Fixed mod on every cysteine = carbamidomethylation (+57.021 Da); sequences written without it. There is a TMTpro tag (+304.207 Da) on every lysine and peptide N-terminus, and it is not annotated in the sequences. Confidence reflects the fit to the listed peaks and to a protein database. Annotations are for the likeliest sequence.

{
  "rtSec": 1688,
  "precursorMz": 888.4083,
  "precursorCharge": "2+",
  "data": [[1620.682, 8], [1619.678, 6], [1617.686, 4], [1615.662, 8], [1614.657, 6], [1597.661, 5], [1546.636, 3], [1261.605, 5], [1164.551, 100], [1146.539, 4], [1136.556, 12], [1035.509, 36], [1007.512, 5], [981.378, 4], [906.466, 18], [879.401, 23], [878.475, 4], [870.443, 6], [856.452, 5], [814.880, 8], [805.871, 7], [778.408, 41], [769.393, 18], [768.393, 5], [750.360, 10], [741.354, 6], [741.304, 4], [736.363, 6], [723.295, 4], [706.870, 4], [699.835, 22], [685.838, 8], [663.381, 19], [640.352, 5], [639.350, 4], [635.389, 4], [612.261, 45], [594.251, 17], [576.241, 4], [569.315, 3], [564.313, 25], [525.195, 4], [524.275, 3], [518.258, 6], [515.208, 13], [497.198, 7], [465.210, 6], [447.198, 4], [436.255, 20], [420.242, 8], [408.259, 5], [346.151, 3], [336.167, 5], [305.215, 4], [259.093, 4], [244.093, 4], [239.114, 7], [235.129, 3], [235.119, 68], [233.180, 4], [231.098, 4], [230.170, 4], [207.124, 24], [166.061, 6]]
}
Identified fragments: y4 = 515.21, y5 = 612.26, y6 = 741.30, b1 = 436.26, b2 = 564.31, b3 = 663.38, b4 = 778.41, b5 = 906.47, b6 = 1035.51, b7 = 1164.55, b8 = 1261.61, b9 2+ = 699.84, b10 2+ = 750.36, b11 2+ = 814.88, y2-H2O = 259.09, y4-H2O = 497.20, y5-H2O = 594.25, y6-H2O = 723.30, y8-NH3 = 981.38, b7-H2O = 1146.54, b10-H2O 2+ = 741.35, b11-H2O 2+ = 805.87, a1 = 408.26, a3 = 635.39, a5 = 878.48, a6 = 1007.51, a7 = 1136.56, prec-H2O 2+ = 879.40, int PH-CO = 207.12, int TE = 231.10, int PH = 235.12, int HT = 239.11, int DQ = 244.09, int PHT = 336.17, int EPHT = 465.21, cleaved tag = 305.22
Sequence: MQVDQEEPHTEE, probability 99%
Mods: only the fixed ones | Formula: C67[13C]7H115N17[15N]2O29S | Error: +0.9 ppm | Cleavages seen: 11 of 11 | Protein match: Heat shock 70 kDa protein 4 (Hspa4, Q61316) | Position in protein: 522-533 | Residues whose order the peaks leave open: none

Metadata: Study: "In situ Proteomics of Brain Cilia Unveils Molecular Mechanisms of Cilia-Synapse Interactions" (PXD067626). Material from Mus musculus was analysed. The sample: extract: streptavidin-enriched biotinylated proteins; fraction: fraction 1. Peptides were generated by digestion with trypsin. Fragmentation was carried out by HCD.